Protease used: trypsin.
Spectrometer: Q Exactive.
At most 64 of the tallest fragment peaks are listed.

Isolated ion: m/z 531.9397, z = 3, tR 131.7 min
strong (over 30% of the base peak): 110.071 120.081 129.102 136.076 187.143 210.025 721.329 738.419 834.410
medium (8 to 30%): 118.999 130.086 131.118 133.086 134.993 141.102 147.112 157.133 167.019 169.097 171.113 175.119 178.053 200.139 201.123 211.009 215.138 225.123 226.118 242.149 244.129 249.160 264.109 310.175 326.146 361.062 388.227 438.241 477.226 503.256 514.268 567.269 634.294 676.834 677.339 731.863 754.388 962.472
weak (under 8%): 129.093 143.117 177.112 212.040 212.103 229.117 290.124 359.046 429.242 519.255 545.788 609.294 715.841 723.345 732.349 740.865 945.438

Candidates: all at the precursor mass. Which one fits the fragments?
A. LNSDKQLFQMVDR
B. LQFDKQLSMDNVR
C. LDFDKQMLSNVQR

LQFDKQLSMDNVR (B).

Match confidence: 99%
Explained peaks: {"120.08": "imm(F)", "721.33": "y6", "834.41": "y7", "634.29": "y5", "175.12": "y1", "242.15": "b2", "962.47": "y8", "388.23": "y3", "503.26": "y4", "677.34": "y11^2 isotope", "225.12": "b2-NH3", "731.86": "y12-H2O^2", "676.83": "y11^2", "545.79": "y9^2", "732.35": "y12-NH3^2", "740.87": "y12^2", "519.26": "internal QFDK", "945.44": "y8-NH3"}